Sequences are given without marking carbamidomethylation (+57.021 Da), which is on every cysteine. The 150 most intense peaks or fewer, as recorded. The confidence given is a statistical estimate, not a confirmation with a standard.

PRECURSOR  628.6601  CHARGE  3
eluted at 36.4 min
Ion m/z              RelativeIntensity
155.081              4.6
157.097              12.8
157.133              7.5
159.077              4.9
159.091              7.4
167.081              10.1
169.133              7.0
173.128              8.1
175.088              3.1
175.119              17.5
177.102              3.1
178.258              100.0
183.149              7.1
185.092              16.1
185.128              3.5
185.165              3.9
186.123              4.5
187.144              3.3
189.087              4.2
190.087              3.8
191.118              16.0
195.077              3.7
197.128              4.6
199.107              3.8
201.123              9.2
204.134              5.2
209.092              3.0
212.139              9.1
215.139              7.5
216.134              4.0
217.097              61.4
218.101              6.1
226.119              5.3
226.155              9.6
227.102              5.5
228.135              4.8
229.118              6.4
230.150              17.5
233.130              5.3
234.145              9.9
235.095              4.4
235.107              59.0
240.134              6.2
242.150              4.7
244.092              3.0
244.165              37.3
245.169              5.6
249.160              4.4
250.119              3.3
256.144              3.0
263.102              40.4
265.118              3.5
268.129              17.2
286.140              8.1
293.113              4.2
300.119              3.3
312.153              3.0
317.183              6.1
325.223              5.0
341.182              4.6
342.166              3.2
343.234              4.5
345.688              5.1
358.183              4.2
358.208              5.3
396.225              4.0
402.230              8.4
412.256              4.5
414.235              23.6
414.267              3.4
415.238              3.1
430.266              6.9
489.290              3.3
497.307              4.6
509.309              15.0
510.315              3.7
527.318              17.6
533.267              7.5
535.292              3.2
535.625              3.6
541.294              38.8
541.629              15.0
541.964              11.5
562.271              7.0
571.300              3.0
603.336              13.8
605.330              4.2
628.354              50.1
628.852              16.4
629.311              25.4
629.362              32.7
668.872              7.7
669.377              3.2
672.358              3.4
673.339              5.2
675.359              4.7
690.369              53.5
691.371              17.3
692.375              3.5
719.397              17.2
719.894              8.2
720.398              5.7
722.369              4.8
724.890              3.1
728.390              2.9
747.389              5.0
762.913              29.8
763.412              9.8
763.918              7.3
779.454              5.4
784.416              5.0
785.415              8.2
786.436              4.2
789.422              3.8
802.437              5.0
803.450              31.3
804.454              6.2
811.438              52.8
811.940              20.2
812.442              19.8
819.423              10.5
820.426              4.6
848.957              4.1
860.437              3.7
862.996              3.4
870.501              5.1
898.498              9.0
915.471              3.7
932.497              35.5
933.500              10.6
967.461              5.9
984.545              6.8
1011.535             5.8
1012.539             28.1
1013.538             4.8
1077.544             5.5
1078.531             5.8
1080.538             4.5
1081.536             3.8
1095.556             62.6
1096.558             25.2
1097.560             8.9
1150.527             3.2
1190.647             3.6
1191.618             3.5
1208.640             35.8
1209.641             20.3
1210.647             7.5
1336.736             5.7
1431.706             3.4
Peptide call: FDPSTKIYEISNRWK 99%
Mods: none
Theoretical neutral mass: 1882.9577 Da
Mass error: +0.4 ppm
Intensity explained: 50%
Backbone bonds with an ion: 11 of 14
Species: Homo sapiens
Order not fixed by the main ion series: F1-D2, R13-K15
Assigned peaks:
* 159.091 = Imm-W
* 235.107 = a2
* 263.102 = b2
* 268.129 = internal PST-18
* 286.140 = internal PST
* 300.119 = internal DPS
* 317.183 = internal STK
* 325.223 = internal TKI-18
* 343.234 = internal TKI
* 345.688 = y5^2
* 358.183 = internal SNR
* 402.230 = y6^2
* 414.235 = internal PSTK
* 415.238 = internal PSTK M+1
* 430.266 = internal STKI
* 489.290 = y3
* 527.318 = internal PSTKI
* 541.294 = y13^3
* 541.629 = y13^3 M+1
* 541.964 = y13^3 M+2
* 603.336 = y4
* 668.872 = y10^2
* 669.377 = y10^2 M+1
* 672.358 = y5-18
* 673.339 = y5-17
* 690.369 = y5
* 691.371 = y5 M+1
* 692.375 = y5 M+2
* 719.397 = y11^2
* 719.894 = y11^2 M+1
* 720.398 = y11^2 M+2
* 762.913 = y12^2
* 763.412 = y12^2 M+1
* 763.918 = y12^2 M+2
* 789.422 = b7
* 802.437 = y13-18^2
* 803.450 = y6
* 804.454 = y6 M+1
* 811.438 = y13^2
* 811.940 = y13^2 M+1
* 812.442 = y13^2 M+2
* 860.437 = b14-18^2
* 915.471 = y7-17
* 932.497 = y7
* 933.500 = y7 M+1
* 1077.544 = y8-18
* 1078.531 = y8-17
* 1095.556 = y8
* 1096.558 = y8 M+1
* 1097.560 = y8 M+2
* 1191.618 = y9-17
* 1208.640 = y9
* 1209.641 = y9 M+1
* 1210.647 = y9 M+2
* 1336.736 = y10

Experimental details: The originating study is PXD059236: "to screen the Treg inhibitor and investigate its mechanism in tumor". Species: Homo sapiens. Sample details: strain: HEK293T expressing RUNX1-Clu-Myc; genotype: overexpression of RUNX1-Clu-Myc; treatment: MG132 then Lanatoside C; dose: MG132 5 µM; time: MG132 1 h, then Lanatoside C 6 h. The protease used was trypsin. Acquired on Orbitrap Fusion Lumos with HCD.